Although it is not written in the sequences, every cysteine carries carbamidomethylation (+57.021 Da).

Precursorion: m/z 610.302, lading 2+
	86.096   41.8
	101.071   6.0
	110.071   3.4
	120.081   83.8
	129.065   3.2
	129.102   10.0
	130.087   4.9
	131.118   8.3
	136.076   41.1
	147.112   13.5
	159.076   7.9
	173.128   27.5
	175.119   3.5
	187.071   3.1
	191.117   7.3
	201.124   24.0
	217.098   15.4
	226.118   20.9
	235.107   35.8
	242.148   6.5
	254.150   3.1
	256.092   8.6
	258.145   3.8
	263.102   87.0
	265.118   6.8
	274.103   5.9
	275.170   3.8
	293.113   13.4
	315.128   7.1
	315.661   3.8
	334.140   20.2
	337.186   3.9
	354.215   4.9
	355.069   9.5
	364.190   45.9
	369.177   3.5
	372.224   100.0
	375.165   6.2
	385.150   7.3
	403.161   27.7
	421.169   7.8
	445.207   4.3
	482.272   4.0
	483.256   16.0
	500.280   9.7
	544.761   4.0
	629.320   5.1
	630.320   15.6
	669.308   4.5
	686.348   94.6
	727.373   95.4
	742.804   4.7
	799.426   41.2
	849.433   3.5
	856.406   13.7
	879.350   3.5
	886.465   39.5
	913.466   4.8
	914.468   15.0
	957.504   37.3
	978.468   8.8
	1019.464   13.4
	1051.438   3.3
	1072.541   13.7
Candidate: SLYEPPATGER - very high, 99%
Chemical formula: C53H82N14O19; Calculated monoisotopic mass: 1218.5881 Da; Bonds covered: 5 of 10; Protein: VASt domain-containing protein (SMACR_07066, A0A8S8ZG04); Protein's organism: Sordaria macrospora; Measured neutral mass: 1218.589 Da
Fragment ions:
m/z 86.096: Imm-L/I
m/z 136.076: Imm-Y
m/z 173.128: a2
m/z 175.119: y1
m/z 201.124: b2
m/z 315.661: y6²⁺
m/z 364.190: b3
m/z 445.207: y4-NH3
m/z 630.320: y6
m/z 727.373: y7
m/z 856.406: y8
m/z 1019.464: y9

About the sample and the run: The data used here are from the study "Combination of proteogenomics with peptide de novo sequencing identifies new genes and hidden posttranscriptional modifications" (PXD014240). Derived from Sordaria macrospora. Sample details: strain: R19027 (wild type); genotype: wild type; genome: PRJNA391581; material: mycelium; time: 7 days; medium: BMM liquid medium; method: trypsin digestion, pH 8. Digestion: trypsin.